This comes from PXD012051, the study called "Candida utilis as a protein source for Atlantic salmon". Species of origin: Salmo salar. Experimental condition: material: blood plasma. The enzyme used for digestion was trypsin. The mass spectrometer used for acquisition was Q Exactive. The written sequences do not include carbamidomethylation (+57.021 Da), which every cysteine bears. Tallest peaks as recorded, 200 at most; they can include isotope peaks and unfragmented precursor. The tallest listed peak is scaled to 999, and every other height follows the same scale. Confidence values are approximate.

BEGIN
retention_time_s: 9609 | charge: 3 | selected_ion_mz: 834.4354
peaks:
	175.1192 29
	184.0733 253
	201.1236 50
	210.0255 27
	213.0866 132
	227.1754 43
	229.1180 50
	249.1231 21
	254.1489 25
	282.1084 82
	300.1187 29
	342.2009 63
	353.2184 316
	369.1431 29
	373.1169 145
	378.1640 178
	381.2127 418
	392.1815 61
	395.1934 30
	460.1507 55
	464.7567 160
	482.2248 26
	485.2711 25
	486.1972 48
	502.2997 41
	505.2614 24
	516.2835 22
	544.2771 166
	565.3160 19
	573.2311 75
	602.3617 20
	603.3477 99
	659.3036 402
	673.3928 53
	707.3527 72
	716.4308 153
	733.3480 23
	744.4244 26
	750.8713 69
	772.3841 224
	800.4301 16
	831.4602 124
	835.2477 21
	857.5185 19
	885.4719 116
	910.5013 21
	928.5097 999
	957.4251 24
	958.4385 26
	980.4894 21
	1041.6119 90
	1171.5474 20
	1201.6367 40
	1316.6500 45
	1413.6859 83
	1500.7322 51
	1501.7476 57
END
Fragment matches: y5+ at 502.2997 | y6+ +T at 603.3477 | y7+ +L at 716.4308 | y8+ +D at 831.4602 | y9+ +P at 928.5097 | y9++ at 464.7567 | y10+ +L at 1041.6119 | y11+ +C at 1201.6367 | y12+ +D at 1316.6500 | y13+ +P at 1413.6859 | y13++ at 707.3527 | y14+ +S at 1500.7322 | y14++ at 750.8713 | y5-NH3+ at 485.2711 | y9-H2O+ at 910.5013 | b4-NH3+ at 381.2127 | b5-NH3+ at 544.2771 | b6-NH3+ at 659.3036 | b7-NH3+ at 772.3841 | b8-NH3+ at 885.4719 | DL-CO internal at 201.1236 | PD internal at 213.0866 | LL internal at 227.1754 | DL internal at 229.1180 | SPD-H2O internal at 282.1084 | SPD internal at 300.1187 | DLL internal at 342.2009 | PDC internal at 373.1169 | VYD internal at 378.1640 | YDL internal at 392.1815 | SPDC internal at 460.1507 | y14+ isotope at 1501.7476
Proposed sequence: QGIVYDLLVSPDCLPDLTQGGLK
Est. probability: 0.90
PTMs: only the fixed ones; Monoisotopic mass: 2500.2883 Da; Explained intensity: 78%; Protein: Thrombospondin-4a (thbs4a, A0A1S3PF42); Cleavage: one end was not made by the enzyme; Order not shown by the fragments: Q1-V9, Q19-K23